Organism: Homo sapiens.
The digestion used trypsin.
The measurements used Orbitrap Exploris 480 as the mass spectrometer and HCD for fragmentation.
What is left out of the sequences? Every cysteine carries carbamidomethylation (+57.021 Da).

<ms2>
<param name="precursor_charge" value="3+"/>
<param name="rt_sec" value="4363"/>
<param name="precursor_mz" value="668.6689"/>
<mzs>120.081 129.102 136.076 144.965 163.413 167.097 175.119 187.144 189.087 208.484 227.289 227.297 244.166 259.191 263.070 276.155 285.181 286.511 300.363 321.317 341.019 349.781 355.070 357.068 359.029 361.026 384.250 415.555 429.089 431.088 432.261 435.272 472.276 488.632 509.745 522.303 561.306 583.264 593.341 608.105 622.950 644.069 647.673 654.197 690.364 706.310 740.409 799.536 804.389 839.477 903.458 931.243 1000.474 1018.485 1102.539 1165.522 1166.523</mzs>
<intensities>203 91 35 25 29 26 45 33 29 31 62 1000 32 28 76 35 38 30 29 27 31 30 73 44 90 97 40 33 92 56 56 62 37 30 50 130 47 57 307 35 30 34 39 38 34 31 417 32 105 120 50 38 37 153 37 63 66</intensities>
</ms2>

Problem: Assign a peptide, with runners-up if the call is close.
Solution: KFGVEQDVDM[Oxidation]VFASFIR, 99%

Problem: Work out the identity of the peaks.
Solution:
- immonium F, 120.081
- y1, 175.119
- internal-DM[Oxidation], 263.070
- b4, 432.261
- y3, 435.272
- b9++, 509.745
- y4, 522.303
- b5, 561.306
- b10++, 583.264
- y5, 593.341
- y6, 740.409
- b7, 804.389
- y7, 839.477
- b8, 903.458
- b9-H2O, 1000.474
- b9, 1018.485
- b10, 1165.522
- b10 isotope, 1166.523

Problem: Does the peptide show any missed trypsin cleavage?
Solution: No cut occurred after K1, so the count is 1.

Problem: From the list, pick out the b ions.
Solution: b4, b5, b7, b8, b9 and b10.